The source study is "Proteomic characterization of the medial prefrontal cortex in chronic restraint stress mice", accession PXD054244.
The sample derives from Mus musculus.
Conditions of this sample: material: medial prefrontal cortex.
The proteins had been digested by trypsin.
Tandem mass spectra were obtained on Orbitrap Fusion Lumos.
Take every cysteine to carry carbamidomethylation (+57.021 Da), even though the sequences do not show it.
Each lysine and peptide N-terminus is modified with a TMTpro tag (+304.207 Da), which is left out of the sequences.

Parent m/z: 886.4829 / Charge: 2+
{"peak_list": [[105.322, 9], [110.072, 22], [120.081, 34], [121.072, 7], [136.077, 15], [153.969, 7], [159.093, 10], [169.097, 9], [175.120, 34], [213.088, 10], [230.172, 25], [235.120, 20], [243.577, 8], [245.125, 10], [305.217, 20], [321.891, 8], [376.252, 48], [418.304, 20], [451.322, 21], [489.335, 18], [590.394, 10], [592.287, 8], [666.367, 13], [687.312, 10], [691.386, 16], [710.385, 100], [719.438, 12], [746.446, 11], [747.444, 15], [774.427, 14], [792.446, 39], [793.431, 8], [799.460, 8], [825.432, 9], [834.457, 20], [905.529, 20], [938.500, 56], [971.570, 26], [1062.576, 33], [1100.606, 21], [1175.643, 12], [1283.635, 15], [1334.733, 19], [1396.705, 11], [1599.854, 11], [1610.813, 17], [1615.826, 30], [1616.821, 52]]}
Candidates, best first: {"AITEDLDLYATSR": 0.90}
Modifications: only the fixed ones
Precursor mass error: +10.6 ppm
Share of listed intensity explained: 43%
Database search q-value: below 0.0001
Protein's organism: Mus musculus
Identified fragments: y6 (710.39), y8 (938.50), b1 (376.25), y1 (175.12), b7 (1062.58), tag ion (305.22), b5 (834.46), b2 (489.34), Imm-Y (136.08), y11 (1283.64), b4 (719.44), b8 (1175.64), y12 (1396.71), y2-NH3 (245.13), b3 (590.39)
Further peaks fit a co-eluting peptide: ISGETIFVTAPHEATAGIIGVNR [z=3] - b5 (792.45), b6 (905.53), y10 (971.57), y11 (1100.61), y13 (1334.73)